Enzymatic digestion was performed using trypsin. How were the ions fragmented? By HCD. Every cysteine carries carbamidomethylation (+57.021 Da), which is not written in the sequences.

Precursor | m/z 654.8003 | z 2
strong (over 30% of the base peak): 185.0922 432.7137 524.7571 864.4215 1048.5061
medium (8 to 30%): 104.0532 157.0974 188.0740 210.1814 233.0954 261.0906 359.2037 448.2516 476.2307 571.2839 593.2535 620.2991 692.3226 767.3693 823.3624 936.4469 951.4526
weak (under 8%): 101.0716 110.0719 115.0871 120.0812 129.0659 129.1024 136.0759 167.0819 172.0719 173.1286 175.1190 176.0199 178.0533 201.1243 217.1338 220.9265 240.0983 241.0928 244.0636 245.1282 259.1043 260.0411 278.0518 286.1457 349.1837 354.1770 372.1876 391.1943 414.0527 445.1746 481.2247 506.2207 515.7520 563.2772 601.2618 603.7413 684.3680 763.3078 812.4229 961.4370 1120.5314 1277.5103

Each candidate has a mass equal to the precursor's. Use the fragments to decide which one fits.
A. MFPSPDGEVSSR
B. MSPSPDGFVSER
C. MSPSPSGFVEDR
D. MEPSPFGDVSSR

Answer: D
Totals of matched b and y ions: 4 for A, 2 for B, 1 for C and 14 for D.

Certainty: very strong
Annotated peaks:
imm M	104.0532
imm F	120.0812
int. PS-CO	157.0974
int. PS-H2O	167.0819
y1	175.1190
int. PS	185.0922
int. PF-CO	217.1338
a2	233.0954
int. PF	245.1282
b2	261.0906
y3	349.1837
y8^2	432.7137
b4	445.1746
y4	448.2516
y9^2	476.2307
y10-H2O^2	515.7520
y10^2	524.7571
y5	563.2772
int. PSPFGD	601.2618
y6	620.2991
y7	767.3693
y8	864.4215
y9	951.4526
y10	1048.5061